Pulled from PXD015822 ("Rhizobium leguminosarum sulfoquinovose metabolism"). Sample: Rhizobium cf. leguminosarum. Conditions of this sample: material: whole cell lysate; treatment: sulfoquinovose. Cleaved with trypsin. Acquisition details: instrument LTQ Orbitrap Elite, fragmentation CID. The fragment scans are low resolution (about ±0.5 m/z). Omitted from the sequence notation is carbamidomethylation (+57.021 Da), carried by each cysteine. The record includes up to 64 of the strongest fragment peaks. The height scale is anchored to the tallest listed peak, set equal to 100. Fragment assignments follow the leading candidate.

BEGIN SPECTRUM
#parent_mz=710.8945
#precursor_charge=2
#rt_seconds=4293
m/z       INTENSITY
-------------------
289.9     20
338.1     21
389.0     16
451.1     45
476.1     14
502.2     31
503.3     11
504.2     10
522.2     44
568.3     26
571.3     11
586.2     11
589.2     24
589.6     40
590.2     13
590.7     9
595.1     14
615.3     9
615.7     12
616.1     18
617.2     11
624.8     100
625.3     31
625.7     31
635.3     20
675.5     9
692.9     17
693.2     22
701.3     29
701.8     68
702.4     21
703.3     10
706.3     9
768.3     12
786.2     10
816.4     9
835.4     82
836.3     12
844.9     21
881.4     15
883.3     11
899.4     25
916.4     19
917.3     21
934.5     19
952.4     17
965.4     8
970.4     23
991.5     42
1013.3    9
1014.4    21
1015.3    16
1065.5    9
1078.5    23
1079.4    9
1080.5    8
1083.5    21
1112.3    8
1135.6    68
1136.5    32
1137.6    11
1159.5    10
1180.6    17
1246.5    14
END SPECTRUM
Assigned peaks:
338.1  y2
451.1  y3
522.2  y4
568.3  b7-H2O or y11++
586.2  b7
624.8  y12++
635.3  y5
701.8  prec-H2O++
706.3  y6
768.3  b9-H2O
786.2  b9
835.4  y7
836.3  y7 13C
881.4  b10-H2O
899.4  b10
916.4  y8-H2O
934.5  y8
952.4  b11-H2O
970.4  b11
991.5  y9
1065.5  b12-H2O
1078.5  y10
1079.4  y10 13C
1083.5  b12
1135.6  y11
1136.5  y11 13C
1246.5  b13
Matches:
1. TAIGSGVEALAIYR	99%
Modifications: none | Elemental formula: C63H105N17O20 | Calculated monoisotopic mass: 1419.7722 Da | Error: +1.6 ppm | Bond coverage: 12 of 13